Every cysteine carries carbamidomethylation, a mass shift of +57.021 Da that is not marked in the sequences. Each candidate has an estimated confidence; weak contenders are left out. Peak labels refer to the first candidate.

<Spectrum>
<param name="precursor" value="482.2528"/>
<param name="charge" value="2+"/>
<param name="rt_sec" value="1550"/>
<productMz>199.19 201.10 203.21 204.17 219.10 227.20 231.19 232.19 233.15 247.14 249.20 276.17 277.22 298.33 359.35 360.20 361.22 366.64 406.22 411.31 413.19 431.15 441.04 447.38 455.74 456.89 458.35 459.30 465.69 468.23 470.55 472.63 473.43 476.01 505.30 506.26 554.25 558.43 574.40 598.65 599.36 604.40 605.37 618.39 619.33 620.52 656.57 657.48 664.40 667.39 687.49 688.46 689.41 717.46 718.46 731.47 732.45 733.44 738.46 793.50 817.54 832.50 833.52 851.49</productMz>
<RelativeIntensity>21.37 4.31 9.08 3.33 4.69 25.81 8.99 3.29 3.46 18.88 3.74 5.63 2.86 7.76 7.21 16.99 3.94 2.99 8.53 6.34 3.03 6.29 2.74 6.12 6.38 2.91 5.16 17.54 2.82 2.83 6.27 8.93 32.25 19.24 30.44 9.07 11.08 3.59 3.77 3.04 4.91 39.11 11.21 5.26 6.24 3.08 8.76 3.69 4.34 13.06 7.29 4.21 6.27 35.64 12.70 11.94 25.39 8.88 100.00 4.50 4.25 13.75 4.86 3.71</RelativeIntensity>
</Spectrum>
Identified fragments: a2 219.10, b2 247.14, b3 360.20, b3 13C 361.22, y3 406.22, b4 459.30, precursor-H2O 2+ 473.43, y4 505.30, y4 13C 506.26, b5 558.43, y5 604.40, y5 13C 605.37, y6 717.46, b7 817.54, y7 832.50, y7 13C 833.52
What it could be: {"MN[+0.9840]IVVCVK": "99%"}
Monoisotopic mass: 962.4929 Da
Bond coverage: 6 of 7
Order not fixed by the main ion series: C6-V7

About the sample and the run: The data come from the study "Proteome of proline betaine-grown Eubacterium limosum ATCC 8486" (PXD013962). The sample originates from Eubacterium limosum. Sample conditions: strain: ATCC 8486; material: cells; medium: defined medium with 50 mM proline betaine; treatment: growth substrate proline betaine. Proteins were subjected to digestion with trypsin. The instrument was Orbitrap Fusion. MS2 resolution: low (0.5 m/z tolerance).